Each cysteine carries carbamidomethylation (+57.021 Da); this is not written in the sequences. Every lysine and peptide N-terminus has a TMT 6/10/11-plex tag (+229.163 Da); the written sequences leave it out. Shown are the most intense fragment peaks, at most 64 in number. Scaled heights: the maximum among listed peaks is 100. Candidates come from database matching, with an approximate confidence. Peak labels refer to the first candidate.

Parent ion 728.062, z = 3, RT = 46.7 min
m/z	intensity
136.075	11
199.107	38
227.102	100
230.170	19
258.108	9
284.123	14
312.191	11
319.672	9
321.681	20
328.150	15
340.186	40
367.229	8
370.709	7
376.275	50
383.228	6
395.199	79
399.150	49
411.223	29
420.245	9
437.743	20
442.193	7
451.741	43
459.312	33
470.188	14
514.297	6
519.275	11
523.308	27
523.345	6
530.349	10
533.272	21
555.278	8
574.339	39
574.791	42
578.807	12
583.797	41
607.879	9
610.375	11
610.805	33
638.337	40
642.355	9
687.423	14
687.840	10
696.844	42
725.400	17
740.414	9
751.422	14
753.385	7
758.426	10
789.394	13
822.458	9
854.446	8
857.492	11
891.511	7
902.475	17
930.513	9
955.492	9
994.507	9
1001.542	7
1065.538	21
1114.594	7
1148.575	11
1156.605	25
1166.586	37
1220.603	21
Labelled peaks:
  230.170 cleaved tag
  376.275 y1
  523.345 y2
  610.375 y3
  725.400 y4
  740.414 b6-H2O
  758.426 b6
  854.446 y5
  857.492 b7
  955.492 y6
  1114.594 b9
First choice: AGGELTVQELTEDSFK
Confidence: highly likely
Modified residues: only the fixed ones
Molecular formula: C90[13C]8H158N20[15N]2O33
Calculated monoisotopic mass: 2181.1571 Da
Backbone bonds with an ion: 9 of 15
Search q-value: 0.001
From protein: Aspartate-semialdehyde dehydrogenase (asd, A0A6P1ZPW2)
Protein positions: 51-66
Protein's organism: Oceanidesulfovibrio marinus

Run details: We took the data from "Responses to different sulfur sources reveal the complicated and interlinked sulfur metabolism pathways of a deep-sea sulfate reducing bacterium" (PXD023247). Sample source (organism): Oceanidesulfovibrio marinus. Sample conditions: run type: fraction series; strain: CS1; material: cells. The sample was digested using trypsin. For these measurements the instrument was Q Exactive Plus and fragmentation was done by HCD.